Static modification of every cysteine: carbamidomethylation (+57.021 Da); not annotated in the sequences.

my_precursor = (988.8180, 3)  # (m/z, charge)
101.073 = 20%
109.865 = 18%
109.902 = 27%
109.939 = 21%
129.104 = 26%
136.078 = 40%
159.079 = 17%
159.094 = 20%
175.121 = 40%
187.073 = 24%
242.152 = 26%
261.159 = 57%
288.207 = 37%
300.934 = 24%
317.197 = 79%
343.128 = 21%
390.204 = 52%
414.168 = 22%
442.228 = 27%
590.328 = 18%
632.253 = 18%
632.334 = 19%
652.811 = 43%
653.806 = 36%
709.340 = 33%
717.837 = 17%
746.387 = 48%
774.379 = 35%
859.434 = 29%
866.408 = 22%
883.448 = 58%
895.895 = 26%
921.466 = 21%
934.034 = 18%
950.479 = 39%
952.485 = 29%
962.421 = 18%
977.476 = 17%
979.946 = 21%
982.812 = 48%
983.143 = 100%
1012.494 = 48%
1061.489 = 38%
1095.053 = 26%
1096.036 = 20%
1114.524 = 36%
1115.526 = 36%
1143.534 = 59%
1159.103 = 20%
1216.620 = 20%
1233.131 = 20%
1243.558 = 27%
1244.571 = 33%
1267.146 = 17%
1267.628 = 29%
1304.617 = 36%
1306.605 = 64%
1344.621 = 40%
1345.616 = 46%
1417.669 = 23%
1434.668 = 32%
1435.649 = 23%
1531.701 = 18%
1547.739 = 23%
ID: DSGTATDKDAVSVGILQYMEHNSLDAAR - near certain
Modified residues: none
Formula: C123H198N36O47S
Theoretical neutral mass: 2963.3931 Da
Error: +13.2 ppm
Matched intensity: 60%
From protein: ABC transporter substrate-binding protein (RAK27_06780, A0AAW9JSW3)
Species: Carnobacterium maltaromaticum
Residues the ladder does not order: G3-A5, D9-A10, S12-V13, N22-D25
Ion assignments: imm Q at 101.073, imm Y at 136.078, int GT at 159.079, y1 at 175.121, int DA at 187.073, int LQ at 242.152, y3 at 317.197, b4-H2O at 343.128, b5-H2O at 414.168, y8++ at 442.228, b14++ at 652.811, y11++ at 653.806, y12++ at 717.837, y7 at 746.387, y13++ at 774.379, y15++ at 859.434, y8 at 883.448, y26+++ at 921.466, y27+++ at 950.479, y17++ at 952.485, b10 at 962.421, parent-H2O+++ at 982.812, parent-NH3+++ at 983.143, y9 at 1012.494, b11 at 1061.489, y20++ at 1095.053, y10 at 1143.534, y21++ at 1159.103, y22++ at 1216.620, y23++ at 1267.146, b14 at 1304.617, y11 at 1306.605, y12 at 1434.668, y13 at 1547.739

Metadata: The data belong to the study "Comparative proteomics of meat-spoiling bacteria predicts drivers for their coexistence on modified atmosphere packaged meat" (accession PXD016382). Experimental condition: material: bacterial cells; medium: meat simulation medium; time: exponential growth phase. The peptides result from digestion with trypsin. Spectra were recorded on Q Exactive HF-X using HCD fragmentation.